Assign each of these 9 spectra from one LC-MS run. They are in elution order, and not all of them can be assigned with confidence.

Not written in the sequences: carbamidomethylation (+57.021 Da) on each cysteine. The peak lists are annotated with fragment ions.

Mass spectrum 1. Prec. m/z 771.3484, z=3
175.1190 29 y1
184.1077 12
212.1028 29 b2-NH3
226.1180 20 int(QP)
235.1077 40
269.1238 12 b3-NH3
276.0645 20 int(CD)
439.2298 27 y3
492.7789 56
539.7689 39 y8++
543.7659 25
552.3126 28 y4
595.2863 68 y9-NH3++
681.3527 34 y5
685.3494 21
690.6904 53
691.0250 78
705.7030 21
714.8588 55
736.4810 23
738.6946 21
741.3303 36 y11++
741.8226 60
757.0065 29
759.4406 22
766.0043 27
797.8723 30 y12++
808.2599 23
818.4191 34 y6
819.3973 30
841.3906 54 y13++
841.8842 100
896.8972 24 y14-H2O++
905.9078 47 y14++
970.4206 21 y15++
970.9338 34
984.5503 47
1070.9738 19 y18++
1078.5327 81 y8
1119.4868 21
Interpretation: [+43.0058]-KGGSEESLCDQPYHEIYTR
Chance of being right: 0.99
PTMs: carbamylation on the N-terminus | From protein: Lymphocyte antigen 75 (LY75, O60449) | Residues: 142-160 | Precursor neutral mass: 2311.023 Da

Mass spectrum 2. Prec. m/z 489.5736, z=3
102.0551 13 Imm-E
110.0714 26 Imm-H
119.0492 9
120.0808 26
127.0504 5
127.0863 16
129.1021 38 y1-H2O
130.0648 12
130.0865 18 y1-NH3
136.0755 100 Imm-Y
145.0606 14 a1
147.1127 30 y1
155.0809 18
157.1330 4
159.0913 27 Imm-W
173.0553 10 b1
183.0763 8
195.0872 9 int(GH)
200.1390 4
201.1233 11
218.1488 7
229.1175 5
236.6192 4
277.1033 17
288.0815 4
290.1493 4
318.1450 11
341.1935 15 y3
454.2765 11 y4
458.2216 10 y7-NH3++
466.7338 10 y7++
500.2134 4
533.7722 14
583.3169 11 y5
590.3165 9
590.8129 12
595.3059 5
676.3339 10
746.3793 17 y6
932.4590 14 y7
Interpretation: [+43.0058]-EAYKWYELGHK
Chance of being right: 0.99
PTMs: carbamylation on the N-terminus | From protein: Aspartyl/asparaginyl beta-hydroxylase (ASPH, Q12797) | Residues: 542-552 | Precursor neutral mass: 1465.699 Da

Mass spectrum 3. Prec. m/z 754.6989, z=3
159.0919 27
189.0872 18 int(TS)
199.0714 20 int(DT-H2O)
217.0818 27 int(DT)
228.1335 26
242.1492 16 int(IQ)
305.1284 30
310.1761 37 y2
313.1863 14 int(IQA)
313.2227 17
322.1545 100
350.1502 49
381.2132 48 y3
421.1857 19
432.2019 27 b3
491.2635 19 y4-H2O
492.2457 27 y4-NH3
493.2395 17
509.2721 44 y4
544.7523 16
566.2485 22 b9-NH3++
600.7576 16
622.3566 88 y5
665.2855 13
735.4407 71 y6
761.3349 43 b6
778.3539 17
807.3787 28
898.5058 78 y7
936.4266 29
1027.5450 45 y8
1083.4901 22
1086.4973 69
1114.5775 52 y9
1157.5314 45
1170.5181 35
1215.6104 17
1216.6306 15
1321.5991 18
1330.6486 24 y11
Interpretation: FFHSNQK[+43.0058]DTSEYIIQAYK
Chance of being right: 0.55
Alternative assignments: [+43.0058]-FFHSNQKDTSEYIIQAYK, 0.40
From protein: N-alpha-acetyltransferase 25, NatB auxiliary subunit (NAA25, Q14CX7) | Residues: 569-586 | Precursor neutral mass: 2261.075 Da

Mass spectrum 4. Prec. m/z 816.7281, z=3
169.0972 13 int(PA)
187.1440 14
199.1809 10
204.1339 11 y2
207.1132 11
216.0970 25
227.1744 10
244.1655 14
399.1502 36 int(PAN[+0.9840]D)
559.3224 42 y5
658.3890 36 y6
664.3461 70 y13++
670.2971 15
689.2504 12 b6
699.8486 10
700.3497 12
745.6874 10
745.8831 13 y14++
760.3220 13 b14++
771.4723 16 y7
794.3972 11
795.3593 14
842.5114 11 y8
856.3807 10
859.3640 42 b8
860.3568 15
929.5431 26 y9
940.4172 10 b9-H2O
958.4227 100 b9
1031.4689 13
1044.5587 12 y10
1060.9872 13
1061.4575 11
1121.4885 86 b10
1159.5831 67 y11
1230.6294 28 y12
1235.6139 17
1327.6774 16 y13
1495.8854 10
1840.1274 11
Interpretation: YESGDHVAVYPAN[+0.9840]DSALVNQLGK
Chance of being right: 0.99
PTMs: deamidation on N13 | From protein: NADPH--cytochrome P450 reductase (POR, P16435) | Residues: 314-336 | Precursor neutral mass: 2447.162 Da

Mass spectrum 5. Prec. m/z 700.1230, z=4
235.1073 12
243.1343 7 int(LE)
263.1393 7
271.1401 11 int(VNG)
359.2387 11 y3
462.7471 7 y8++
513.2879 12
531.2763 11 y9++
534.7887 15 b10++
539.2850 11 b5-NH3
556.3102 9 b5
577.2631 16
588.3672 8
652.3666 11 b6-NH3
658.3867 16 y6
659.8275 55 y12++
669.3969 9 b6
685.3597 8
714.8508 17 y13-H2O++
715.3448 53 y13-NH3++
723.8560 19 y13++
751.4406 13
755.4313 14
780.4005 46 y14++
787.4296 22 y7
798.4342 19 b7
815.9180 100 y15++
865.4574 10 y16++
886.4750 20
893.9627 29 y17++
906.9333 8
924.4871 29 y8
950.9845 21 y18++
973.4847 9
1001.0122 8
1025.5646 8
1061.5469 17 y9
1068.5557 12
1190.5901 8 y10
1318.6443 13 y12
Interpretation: [+43.0058]-VGDKLLEVNGVALQGAEHHEAVEALR
Chance of being right: 0.99
PTMs: carbamylation on the N-terminus | From protein: Protein scribble homolog (SCRIB, Q14160) | Residues: 776-801 | Precursor neutral mass: 2796.463 Da

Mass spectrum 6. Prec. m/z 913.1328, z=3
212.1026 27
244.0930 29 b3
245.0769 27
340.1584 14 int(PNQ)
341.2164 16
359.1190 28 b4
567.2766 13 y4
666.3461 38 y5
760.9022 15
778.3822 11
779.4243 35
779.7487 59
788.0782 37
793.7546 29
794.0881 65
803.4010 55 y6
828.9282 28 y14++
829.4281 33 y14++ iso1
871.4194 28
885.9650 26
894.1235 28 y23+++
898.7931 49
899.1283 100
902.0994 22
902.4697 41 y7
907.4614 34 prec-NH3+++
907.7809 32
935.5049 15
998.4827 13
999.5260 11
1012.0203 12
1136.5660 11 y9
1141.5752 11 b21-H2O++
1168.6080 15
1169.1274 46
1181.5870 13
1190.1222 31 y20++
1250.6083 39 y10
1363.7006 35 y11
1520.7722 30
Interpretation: GGEDPNQK[+43.0058]VIHGVINSFVHVEQYK
Chance of being right: 0.60
Alternative assignments: [+43.0058]-GGEDPNQKVIHGVINSFVHVEQYK, 0.30
From protein: Cullin-2 (CUL2, Q13617) | Residues: 172-195 | Precursor neutral mass: 2736.377 Da

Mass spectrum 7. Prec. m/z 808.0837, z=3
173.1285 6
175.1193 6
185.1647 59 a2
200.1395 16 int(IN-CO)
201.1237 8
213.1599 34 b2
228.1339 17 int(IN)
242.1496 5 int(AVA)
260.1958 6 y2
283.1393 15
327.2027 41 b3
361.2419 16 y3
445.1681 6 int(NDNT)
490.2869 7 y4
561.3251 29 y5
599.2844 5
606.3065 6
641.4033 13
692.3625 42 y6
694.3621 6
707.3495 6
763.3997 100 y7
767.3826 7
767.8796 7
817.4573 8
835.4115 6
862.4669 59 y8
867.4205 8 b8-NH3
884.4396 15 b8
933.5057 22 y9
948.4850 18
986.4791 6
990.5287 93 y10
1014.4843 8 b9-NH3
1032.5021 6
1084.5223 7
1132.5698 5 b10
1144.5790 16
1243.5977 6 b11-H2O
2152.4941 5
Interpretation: VINLNDNTFTEK[+43.0058]GAVAMAETLK
Chance of being right: 0.99
PTMs: carbamylation on K12 | From protein: Ran GTPase-activating protein 1 (RANGAP1, P46060) | Residues: 240-261 | Precursor neutral mass: 2421.229 Da

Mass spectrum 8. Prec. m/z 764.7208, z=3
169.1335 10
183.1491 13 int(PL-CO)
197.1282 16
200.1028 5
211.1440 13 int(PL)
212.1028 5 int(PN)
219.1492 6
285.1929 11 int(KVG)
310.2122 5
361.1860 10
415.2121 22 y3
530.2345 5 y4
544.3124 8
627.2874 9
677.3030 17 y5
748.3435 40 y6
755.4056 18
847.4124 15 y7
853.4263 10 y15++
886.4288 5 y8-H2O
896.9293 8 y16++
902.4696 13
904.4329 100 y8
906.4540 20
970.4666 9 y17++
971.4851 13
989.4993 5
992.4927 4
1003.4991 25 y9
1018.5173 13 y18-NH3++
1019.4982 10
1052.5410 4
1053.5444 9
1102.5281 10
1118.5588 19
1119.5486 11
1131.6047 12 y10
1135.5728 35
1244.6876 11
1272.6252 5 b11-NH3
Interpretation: [+43.0058]-VPLFSPNFSEKVGVAFDHMK
Chance of being right: 0.99
PTMs: carbamylation on the N-terminus | From protein: Zinc phosphodiesterase ELAC protein 2 (ELAC2, Q9BQ52) | Residues: 732-751 | Precursor neutral mass: 2291.141 Da

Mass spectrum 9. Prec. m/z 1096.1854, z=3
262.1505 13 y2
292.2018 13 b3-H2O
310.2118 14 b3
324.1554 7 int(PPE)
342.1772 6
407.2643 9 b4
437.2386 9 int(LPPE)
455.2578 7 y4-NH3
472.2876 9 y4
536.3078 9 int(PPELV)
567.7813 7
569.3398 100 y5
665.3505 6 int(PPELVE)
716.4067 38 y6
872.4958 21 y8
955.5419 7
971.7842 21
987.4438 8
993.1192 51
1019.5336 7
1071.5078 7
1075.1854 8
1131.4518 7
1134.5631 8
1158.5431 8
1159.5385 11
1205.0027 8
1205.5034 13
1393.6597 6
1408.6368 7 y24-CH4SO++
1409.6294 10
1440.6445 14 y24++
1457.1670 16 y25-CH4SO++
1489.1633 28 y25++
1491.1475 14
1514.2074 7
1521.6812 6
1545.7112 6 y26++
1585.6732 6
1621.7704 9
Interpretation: VPLPPELVEQFGHM[+15.9949]QCNCMMGVFPPISR
Chance of being right: 0.45
Alternative assignments: VPLPPELVEQFGHMQCNCMM[+15.9949]GVFPPISR, 0.40; something unlisted, 0.15
From protein: Nuclear pore complex protein Nup155 (NUP155, O75694) | Residues: 87-114 | Precursor neutral mass: 3285.534 Da

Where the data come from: The sample material stems from Homo sapiens. Sample conditions: strain: LoVo. The peptides come from proteins digested with trypsin. Fragmentation mode: HCD.